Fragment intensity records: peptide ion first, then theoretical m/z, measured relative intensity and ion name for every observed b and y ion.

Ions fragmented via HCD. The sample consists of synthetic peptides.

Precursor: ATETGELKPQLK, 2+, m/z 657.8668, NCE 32
147.1128 963 y1
173.0921 200 b2
302.1347 162 b3
485.3082 999 y4
507.3031 482 y9^2
613.4032 223 y5
622.3483 424 y11^2
726.4872 271 y6
912.5513 452 y8
1013.5990 252 y9
1142.6416 237 y10

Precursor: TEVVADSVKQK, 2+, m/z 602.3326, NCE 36
147.1128 56 y1
231.0975 999 b2
275.1714 64 y2
330.1660 355 b3
388.2191 24 y7^2
403.2664 166 y3
429.2344 30 b4
437.7533 36 y8^2
487.2875 25 y9^2
500.2715 8 b5
502.3347 29 y4
589.3668 112 y5
704.3937 126 y6
775.4308 347 y7
874.4993 281 y8
973.5677 158 y9
1102.6102 7 y10

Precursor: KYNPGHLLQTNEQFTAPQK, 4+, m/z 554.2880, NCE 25
136.0744 35 imm. Y
147.1128 52 y1
186.6157 11 y3^2
222.1343 9 y4^2
272.6581 32 y5^2
275.1714 20 y2
292.1656 16 b2
346.1923 103 y6^2
349.1745 36 b6^2
351.1943 19 b9^3
372.2242 572 y3
384.8769 10 b10^3
405.7165 64 b7^2
406.2085 59 b3
410.2216 48 y7^2
422.8912 24 b11^3
443.2613 346 y4
462.2585 115 b8^2
465.9054 331 b12^3
474.7429 16 y8^2
508.5916 29 b13^3
526.2878 518 b9^2
544.3090 771 y5
557.6144 32 b14^3
560.2827 19 b5
576.8116 244 b10^2
582.2882 7 y10^2
591.2969 53 b15^3
633.8331 552 b11^2
691.3774 999 y6
697.3416 46 b6
698.3544 646 b12^2
702.8595 13 y12^2
762.3837 559 b13^2
810.4257 41 b7
819.4359 173 y7
835.9179 65 b14^2
886.4418 12 b15^2
921.9603 21 b16^2
923.5098 43 b8
948.4785 48 y8
1051.5684 21 b9
1152.6160 12 b10

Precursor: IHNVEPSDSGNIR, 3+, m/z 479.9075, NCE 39
175.1190 999 y1
251.1503 667 b2
288.2030 119 y2
365.1932 420 b3
459.2674 156 y4
464.2616 144 b4
546.2994 493 y5
593.3042 190 b5
661.3264 288 y6
748.3584 270 y7
845.4112 146 y8

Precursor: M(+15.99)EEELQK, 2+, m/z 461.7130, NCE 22
147.1128 793 y1
275.1714 135 y2
277.0853 396 b2
517.2980 384 y4
535.1705 195 b4
646.3406 999 y5
775.3832 197 y6

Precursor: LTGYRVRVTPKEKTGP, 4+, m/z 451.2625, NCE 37
116.0706 999 y1
173.0921 713 y2
215.1390 56 b2
274.1397 123 y3
378.7162 53 y7^2
402.2347 101 y4
423.7509 52 b7^2
424.5909 8 b11^3
467.6051 24 b12^3
473.2851 41 b8^2
510.3035 99 b13^3
510.9632 56 y13^3
523.8089 110 b9^2
529.9704 194 y14^3
531.2773 160 y5
543.9860 28 b14^3
562.9932 57 b15^3
563.6530 830 y15^3
572.3353 39 b10^2
591.3250 13 b5
606.3589 14 y11^2
636.3828 126 b11^2
659.3723 54 y6
690.3933 19 b6
700.9041 53 b12^2
756.4250 69 y7
764.9515 46 b13^2
765.9412 54 y13^2